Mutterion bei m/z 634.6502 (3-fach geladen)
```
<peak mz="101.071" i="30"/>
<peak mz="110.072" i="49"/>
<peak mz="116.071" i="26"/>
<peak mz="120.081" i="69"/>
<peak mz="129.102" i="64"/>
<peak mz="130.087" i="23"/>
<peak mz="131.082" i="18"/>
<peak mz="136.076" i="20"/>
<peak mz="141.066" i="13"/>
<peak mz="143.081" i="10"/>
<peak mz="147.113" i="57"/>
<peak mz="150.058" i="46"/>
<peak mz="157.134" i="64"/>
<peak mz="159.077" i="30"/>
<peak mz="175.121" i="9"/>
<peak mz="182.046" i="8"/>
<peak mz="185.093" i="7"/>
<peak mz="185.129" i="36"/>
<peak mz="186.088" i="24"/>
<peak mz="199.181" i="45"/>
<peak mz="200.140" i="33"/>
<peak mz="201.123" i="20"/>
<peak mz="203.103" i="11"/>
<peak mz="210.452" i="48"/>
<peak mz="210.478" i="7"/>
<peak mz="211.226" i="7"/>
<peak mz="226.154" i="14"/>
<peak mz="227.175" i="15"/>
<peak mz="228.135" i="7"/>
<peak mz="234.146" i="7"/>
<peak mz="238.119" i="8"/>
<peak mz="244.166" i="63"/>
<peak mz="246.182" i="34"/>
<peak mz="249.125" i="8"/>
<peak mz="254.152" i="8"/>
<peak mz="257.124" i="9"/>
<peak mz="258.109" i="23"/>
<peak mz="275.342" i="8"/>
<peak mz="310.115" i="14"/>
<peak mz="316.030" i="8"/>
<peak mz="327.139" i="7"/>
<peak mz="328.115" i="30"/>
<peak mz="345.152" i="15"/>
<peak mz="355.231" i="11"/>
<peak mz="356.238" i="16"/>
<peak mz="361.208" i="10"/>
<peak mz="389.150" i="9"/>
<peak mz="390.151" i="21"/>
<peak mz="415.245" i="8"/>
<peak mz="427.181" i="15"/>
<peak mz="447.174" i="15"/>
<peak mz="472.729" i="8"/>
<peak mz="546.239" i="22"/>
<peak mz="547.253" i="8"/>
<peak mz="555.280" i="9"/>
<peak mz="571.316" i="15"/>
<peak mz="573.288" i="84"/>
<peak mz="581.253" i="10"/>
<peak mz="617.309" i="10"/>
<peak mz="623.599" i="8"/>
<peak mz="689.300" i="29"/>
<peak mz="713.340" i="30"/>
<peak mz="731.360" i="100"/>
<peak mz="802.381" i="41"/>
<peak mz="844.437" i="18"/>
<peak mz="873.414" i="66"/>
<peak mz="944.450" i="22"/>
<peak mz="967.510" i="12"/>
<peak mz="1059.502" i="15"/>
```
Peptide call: DGHHVE(me)LAANIGTPDDVK
Certainty: highly likely
Modified residues: methylation on E6
Error: +0.5 ppm
Explained intensity: 46%
Organism: Bacillus subtilis
Precursor neutral mass: 1900.929 Da
Annotated peaks:
imm H: 110.072
y1-18: 129.102
y1-17: 130.087
y1: 147.113
y2: 246.182
int(AAN): 257.124
b3: 310.115
int(PDD): 328.115
b6(2+): 345.152
y3: 361.208
int(PDDV): 427.181
b4: 447.174
b9(2+): 472.729
b5: 546.239
y5-18: 555.280
y5: 573.288
b6: 689.300
y7-18: 713.340
y7: 731.360
b7: 802.381
y8: 844.437
b8: 873.414
b9: 944.450

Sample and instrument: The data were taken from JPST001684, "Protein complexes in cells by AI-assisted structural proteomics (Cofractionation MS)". Sample species: Bacillus subtilis subsp. subtilis str. 168. Recorded for this sample: strain: 168. The peptides result from digestion with trypsin. Recorded on Q Exactive.